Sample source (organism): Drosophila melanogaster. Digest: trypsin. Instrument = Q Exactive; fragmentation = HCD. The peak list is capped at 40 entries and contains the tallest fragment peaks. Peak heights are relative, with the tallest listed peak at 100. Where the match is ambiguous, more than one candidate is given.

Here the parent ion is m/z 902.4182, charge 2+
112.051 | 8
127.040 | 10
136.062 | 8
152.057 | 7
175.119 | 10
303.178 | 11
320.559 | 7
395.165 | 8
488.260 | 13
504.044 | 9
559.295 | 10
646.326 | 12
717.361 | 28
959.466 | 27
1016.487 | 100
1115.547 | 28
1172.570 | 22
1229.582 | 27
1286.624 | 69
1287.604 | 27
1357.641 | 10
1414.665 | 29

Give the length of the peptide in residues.
Residue count: 24.

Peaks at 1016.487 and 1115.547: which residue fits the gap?
The step is 99.060; valine (V) has residue mass 99.068 and matches it.

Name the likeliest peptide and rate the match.
GSSSAGAGGGVGGANASAGGAGAR
Estimated probability: 99%
Alternatives: none close

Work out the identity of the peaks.
y1	175.119
y3	303.178
y6	488.260
y7	559.295
y8	646.326
y9	717.361
y12	959.466
y13	1016.487
y14	1115.547
y15	1172.570
y16	1229.582
y17	1286.624
y18	1357.641
y19	1414.665

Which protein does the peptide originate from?
Homeotic protein female sterile (fs(1)h, P13709), residues 905 to 928.

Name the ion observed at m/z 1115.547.
The signal at m/z 1115.547 corresponds to y14, namely the last 14 residues (VGGANASAGGAGAR), charge 1+.

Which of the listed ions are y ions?
y1, y3, y6, y7, y8, y9, y12, y13, y14, y15, y16, y17, y18 and y19.